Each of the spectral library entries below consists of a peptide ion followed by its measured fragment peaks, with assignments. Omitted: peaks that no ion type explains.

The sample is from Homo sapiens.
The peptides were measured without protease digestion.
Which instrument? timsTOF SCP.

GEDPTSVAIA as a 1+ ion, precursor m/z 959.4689
286.144   5 = PTS internal, 302.104   5 = b3, 385.210   8 = PTSV internal, 456.248   21 = PTSVA internal, 500.209   7 = b5, 569.219   12 = b6-H2O, 569.327   13 = PTSVAI internal, 587.233   22 = b6,
658.305   19 = a7, 658.380   15 = y7, 668.291   65 = b7-H2O, 686.299   100 = b7, 729.344   15 = a8, 739.327   52 = b8-H2O, 757.337   98 = b8, 773.408   4 = y8,
842.430   10 = a9, 852.409   30 = b9-H2O, 870.425   79 = b9
ID confidence: 99%

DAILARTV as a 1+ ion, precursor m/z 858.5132
228.150   2 = AR internal, 298.211   2 = AIL internal, 300.160   22 = b3, 375.241   5 = y3, 413.244   22 = b4, 429.247   2 = y4-NH3, 446.272   2 = y4, 484.281   18 = b5,
542.328   8 = y5-NH3, 559.356   6 = y5, 612.383   5 = a6, 623.357   7 = b6-NH3, 640.378   44 = b6, 655.429   3 = y6-NH3, 672.427   3 = y6, 713.435   10 = a7,
724.397   10 = b7-NH3, 725.469   3 = y7-H2O, 741.424   14 = b7, 743.478   100 = y7, 840.496   13 = p-H2O, 841.489   26 = p-NH3
ID confidence: 98%

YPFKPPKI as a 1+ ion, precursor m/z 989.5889
261.126   2 = b2, 323.209   8 = KPP internal, 357.251   7 = y3, 373.225   10 = PFK internal, 408.193   9 = b3, 454.304   100 = y4, 518.275   2 = b4-H2O, 536.289   30 = b4,
582.400   15 = y5, 605.348   2 = a5, 615.330   4 = b5-H2O, 633.340   17 = b5, 729.469   6 = y6, 826.523   6 = y7, 858.489   4 = b7
ID confidence: 99%

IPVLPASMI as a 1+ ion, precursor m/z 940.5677
310.217   32 = b3, 387.173   10 = PASM internal, 395.308   14 = a4, 407.268   8 = PVLP internal, 421.214   5 = y4, 423.298   27 = b4, 478.300   19 = PVLPA internal, 500.257   17 = y5-H2O,
518.266   100 = y5, 591.387   28 = b6, 631.348   23 = y6, 678.420   19 = b7, 791.452   7 = b8-H2O, 809.467   43 = b8, 827.489   27 = y8, 923.543   24 = p-NH3
ID confidence: 99%

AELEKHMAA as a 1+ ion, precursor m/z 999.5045
269.110   6 = HM internal, 372.179   1 = ELE internal, 397.207   2 = KHM internal, 411.181   2 = y4-H2O, 415.225   2 = a4, 429.195   44 = y4, 443.217   8 = b4, 526.253   4 = EKHM internal,
543.308   2 = a5, 557.286   29 = y5, 571.313   12 = b5, 668.328   2 = y6-H2O, 680.376   10 = a6, 686.331   12 = y6, 690.361   100 = b6-H2O, 708.371   41 = b6,
799.414   10 = y7, 821.400   6 = b7-H2O, 839.412   91 = b7, 882.464   6 = a8, 910.449   42 = b8, 928.464   4 = y8, 981.484   9 = p-H2O
ID confidence: 99%

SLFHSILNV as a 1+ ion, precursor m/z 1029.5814
225.102   8 = HS internal, 257.142   3 = FH-CO internal, 285.138   5 = FH internal, 327.204   2 = y3-H2O, 338.186   8 = HSI internal, 348.195   3 = b3, 354.159   10 = FHS-H2O internal, 372.171   8 = FHS internal,
451.269   16 = HSIL internal, 457.257   24 = a4, 467.243   10 = b4-H2O, 485.253   70 = b4, 544.289   25 = a5, 554.273   54 = b5-H2O, 572.284   100 = b5, 657.378   13 = a6,
665.366   7 = y6-NH3, 667.357   87 = b6-H2O, 682.390   36 = y6, 685.368   83 = b6, 770.464   9 = a7, 780.442   17 = b7-H2O, 798.456   42 = b7, 812.434   8 = y7-NH3,
829.457   17 = y7, 884.504   4 = a8, 894.493   5 = b8-H2O, 912.502   29 = b8, 913.493   10 = b8 isotope, 942.548   2 = y8, 1011.575   15 = p-H2O
ID confidence: 99%